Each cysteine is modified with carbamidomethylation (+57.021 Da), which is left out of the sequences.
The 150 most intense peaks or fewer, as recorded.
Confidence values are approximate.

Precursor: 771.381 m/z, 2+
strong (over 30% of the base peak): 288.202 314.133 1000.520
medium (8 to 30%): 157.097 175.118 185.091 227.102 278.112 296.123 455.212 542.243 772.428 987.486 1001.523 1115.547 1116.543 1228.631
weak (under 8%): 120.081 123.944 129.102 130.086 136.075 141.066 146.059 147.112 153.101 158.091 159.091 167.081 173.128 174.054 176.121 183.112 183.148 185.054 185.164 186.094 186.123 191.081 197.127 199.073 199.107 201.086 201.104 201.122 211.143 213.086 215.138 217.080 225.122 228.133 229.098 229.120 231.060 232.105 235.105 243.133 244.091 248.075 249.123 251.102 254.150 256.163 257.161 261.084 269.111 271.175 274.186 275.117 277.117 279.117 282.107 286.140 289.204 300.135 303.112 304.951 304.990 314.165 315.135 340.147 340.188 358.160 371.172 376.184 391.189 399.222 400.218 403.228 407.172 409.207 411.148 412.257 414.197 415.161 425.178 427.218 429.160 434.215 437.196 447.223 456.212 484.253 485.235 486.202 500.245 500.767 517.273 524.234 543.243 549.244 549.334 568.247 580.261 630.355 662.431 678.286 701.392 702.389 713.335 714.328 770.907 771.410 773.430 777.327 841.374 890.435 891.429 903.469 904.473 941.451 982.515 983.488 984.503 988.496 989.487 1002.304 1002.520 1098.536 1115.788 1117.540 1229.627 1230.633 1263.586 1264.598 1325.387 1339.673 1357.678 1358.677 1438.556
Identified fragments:
m/z 157.097: a(2)
m/z 158.091: y(1)-NH3
m/z 167.081: b(2)-H2O
m/z 175.118: y(1)
m/z 176.121: y(1) isotope
m/z 185.091: b(2)
m/z 186.094: b(2) isotope
m/z 199.107: PE-CO internal
m/z 201.104: PM-CO internal
m/z 213.086: DP internal
m/z 215.138: EL-CO internal
m/z 225.122: EL-H2O internal
m/z 227.102: PE internal
m/z 228.133: LN internal
m/z 229.098: PM internal
m/z 243.133: EL internal
m/z 256.163: AAL internal
m/z 271.175: y(2)-NH3
m/z 286.140: a(3)
m/z 288.202: y(2)
m/z 289.204: y(2) isotope
m/z 296.123: b(3)-H2O
m/z 300.135: PMA internal
m/z 314.133: b(3)
m/z 315.135: b(3) isotope
m/z 340.147: ELD-H2O internal
m/z 340.188: PEL internal
m/z 358.160: ELD internal
m/z 371.172: PMAA internal
m/z 399.222: a(4)
m/z 403.228: y(3)
m/z 409.207: b(4)-H2O
m/z 414.197: ALND internal
m/z 415.161: DPMA internal
m/z 427.218: b(4)
m/z 455.212: PELD internal
m/z 456.212: PELD internal isotope
m/z 484.253: PMAAL internal
m/z 500.245: y(4)-NH3
m/z 500.767: y(9)++
m/z 517.273: y(4)
m/z 524.234: b(5)-H2O
m/z 542.243: b(5)
m/z 543.243: b(5) isotope
m/z 630.355: y(5)
m/z 701.392: y(6)
m/z 702.389: y(6) isotope
m/z 841.374: b(8)
m/z 903.469: y(8)
m/z 904.473: y(8) isotope
m/z 982.515: y(9)-H2O
m/z 983.488: y(9)-NH3
m/z 1000.520: y(9)
m/z 1001.523: y(9) isotope
m/z 1002.520: y(9) 2nd isotope
m/z 1115.547: y(10)
m/z 1116.543: y(10) isotope
m/z 1117.540: y(10) 2nd isotope
m/z 1228.631: y(11)
m/z 1229.627: y(11) isotope
m/z 1230.633: y(11) 2nd isotope
m/z 1339.673: y(12)-H2O
m/z 1357.678: y(12)
m/z 1358.677: y(12) isotope
Match: SPELDPMAALNDIR (confidence 0.99)
Modifications: none
Chemical formula: C65H108N18O23S
Cleavages seen: 11 of 13
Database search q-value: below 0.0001
Protein's organism: Mus musculus

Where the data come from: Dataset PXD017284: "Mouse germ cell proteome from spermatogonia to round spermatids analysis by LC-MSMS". The sample under study is from Mus musculus. Recorded for this sample: material: male germ cells; fraction: fraction 1. Protease: trypsin. Acquisition: HCD on Q Exactive HF.